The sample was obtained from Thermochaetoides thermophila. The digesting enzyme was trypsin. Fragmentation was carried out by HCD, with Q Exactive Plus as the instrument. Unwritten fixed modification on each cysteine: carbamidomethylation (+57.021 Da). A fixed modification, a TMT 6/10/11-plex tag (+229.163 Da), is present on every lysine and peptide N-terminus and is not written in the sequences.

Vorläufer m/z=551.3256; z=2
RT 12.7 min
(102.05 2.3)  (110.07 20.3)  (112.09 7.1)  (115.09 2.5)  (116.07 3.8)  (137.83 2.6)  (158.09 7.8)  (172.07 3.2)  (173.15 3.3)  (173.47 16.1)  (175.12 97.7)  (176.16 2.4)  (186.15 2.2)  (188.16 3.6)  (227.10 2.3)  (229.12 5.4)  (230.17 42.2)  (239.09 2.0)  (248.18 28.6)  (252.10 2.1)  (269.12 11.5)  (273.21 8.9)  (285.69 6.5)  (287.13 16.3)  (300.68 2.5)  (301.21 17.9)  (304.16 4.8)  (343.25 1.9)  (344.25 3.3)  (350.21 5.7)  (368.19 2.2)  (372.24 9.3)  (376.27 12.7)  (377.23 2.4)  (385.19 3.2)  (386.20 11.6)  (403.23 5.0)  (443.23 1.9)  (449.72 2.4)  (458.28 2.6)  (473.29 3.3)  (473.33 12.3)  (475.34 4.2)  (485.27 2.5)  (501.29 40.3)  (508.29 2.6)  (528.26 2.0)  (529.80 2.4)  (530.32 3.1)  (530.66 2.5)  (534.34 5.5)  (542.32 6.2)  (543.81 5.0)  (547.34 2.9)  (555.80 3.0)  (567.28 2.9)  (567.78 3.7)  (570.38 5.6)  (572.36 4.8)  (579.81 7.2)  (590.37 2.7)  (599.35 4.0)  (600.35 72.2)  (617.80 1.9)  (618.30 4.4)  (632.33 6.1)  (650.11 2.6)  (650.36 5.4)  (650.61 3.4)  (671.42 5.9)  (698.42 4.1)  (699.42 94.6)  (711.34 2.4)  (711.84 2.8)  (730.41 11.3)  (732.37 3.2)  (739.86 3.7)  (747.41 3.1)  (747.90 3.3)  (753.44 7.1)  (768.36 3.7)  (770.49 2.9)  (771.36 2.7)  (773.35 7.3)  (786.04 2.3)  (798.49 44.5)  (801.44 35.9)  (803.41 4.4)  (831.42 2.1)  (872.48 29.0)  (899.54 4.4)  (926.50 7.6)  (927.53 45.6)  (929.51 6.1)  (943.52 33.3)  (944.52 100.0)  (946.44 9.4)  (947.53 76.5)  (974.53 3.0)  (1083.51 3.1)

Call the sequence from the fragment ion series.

For precursor m/z 551.3256 and charge 2+: neutral mass 1100.637 Da.

Reading from the C-terminal end, the y series starts at water plus a proton (19.018):
y1 175.12: +156.10 = R
y2 304.16: +129.04 = E
y3 403.23: +99.07 = V
y? 730.41: +327.18 = a stretch that the mass alone does not identify
y? 801.44: +71.03 = A
Between the last y ion and the whole peptide (MH+): 300.20 = A with the terminal +229.16

In the b series, reading runs from the N-terminus and begins at a proton (1.007):
b1 301.21: +300.20 = A with the terminal +229.16
b2 372.24: +71.03 = A
b3 501.29: +129.05 = E
b4 600.35: +99.06 = V
b5 699.42: +99.07 = V
b6 798.49: +99.07 = V
b7 927.53: +129.04 = E
MH+ less water exceeds the last b ion by 156.10, corresponding to R

The spectrum matches AAEVVVER, whose calculated mass is 1100.639 Da.

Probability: 99%
Peak identities:
102.05  immonium E
112.09  immonium R-NH3
158.09  y(1)-NH3
175.12  y(1)
229.12  int. EV
230.17  intact tag
273.21  a(1)
287.13  y(2)-NH3
301.21  b(1)
304.16  y(2)
344.25  a(2)
372.24  b(2)
386.20  y(3)-NH3
403.23  y(3)
473.29  a(3)
485.27  y(4)-NH3
501.29  b(3)
542.32  parent-H2O²⁺
572.36  a(4)
600.35  b(4)
671.42  a(5)
699.42  b(5)
730.41  y(6)
770.49  a(6)
798.49  b(6)
801.44  y(7)
899.54  a(7)
927.53  b(7)